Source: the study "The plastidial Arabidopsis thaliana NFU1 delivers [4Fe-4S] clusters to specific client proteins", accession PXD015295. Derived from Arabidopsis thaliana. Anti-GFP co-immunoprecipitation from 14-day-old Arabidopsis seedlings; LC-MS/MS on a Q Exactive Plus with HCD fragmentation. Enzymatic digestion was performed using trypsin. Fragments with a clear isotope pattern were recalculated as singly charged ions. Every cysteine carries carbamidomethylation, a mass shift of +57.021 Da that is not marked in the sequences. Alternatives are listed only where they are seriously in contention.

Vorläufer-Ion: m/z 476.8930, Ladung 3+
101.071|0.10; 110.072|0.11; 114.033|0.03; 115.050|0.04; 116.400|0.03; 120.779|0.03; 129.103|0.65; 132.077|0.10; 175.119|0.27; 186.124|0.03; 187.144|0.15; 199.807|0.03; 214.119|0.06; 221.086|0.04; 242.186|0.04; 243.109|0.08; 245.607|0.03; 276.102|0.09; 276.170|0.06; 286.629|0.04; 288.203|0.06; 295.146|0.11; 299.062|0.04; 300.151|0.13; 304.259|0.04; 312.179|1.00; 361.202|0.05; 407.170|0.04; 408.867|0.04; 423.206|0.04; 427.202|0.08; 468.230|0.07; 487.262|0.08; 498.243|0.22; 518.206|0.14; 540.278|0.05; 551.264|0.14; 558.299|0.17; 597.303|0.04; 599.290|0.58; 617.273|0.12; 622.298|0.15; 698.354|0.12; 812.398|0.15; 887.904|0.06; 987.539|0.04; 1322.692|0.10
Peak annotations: y1 = 175.119 | y2 = 312.179 | y3 = 427.202 | y4 = 498.243 | y5 = 599.290 | y5(2+) = 300.151 | y6 = 698.354 | y7 = 812.398 | b2 = 243.109 | b4 = 518.206 | b5 = 617.273 | internal-VN-CO = 186.124 | internal-VN = 214.119 | internal-QM[+15.9949] = 276.102 | immonium Q = 101.071 | immonium H = 110.072
Possible peptides:
- NQM[+15.9949]QVNVTADHR: confident
Modified residues: oxidation on M3; Formula: C56H93N21O21S; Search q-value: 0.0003